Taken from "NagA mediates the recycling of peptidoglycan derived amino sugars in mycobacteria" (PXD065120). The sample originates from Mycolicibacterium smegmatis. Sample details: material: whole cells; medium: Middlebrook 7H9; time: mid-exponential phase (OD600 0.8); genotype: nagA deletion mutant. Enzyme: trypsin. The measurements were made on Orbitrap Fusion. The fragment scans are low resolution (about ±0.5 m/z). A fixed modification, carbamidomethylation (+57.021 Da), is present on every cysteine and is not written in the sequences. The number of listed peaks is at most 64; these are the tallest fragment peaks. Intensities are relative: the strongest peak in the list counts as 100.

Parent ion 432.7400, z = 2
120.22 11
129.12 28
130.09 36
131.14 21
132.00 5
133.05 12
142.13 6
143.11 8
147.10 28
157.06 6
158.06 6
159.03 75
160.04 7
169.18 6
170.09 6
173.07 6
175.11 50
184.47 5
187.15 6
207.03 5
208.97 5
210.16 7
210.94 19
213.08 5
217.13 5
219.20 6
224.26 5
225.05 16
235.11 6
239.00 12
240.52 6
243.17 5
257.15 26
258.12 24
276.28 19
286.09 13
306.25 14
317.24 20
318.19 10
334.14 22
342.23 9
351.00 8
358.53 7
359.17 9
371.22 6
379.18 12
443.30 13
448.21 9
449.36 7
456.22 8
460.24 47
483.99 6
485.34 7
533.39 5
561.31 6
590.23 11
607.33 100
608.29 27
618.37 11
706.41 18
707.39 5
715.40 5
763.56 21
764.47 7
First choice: TGVFWVR - 98%
PTMs: none
Chemical formula: C42H61N11O9
Theoretical neutral mass: 863.4654 Da
Explained intensity: 38%
Bonds covered: 5 of 6
Source protein: Alpha-maltose-1-phosphate synthase (glgM, A0R2E2)
Neutral mass: 863.465 Da
Ions assigned:
  120.22 imm F
  157.06 y1-H2O
  175.11 y1
  257.15 y2-NH3
  258.12 b3
  443.30 y3-NH3
  460.24 y3
  607.33 y4
  608.29 y4 iso1
  706.41 y5
  707.39 y5 iso1
  763.56 y6
  764.47 y6 iso1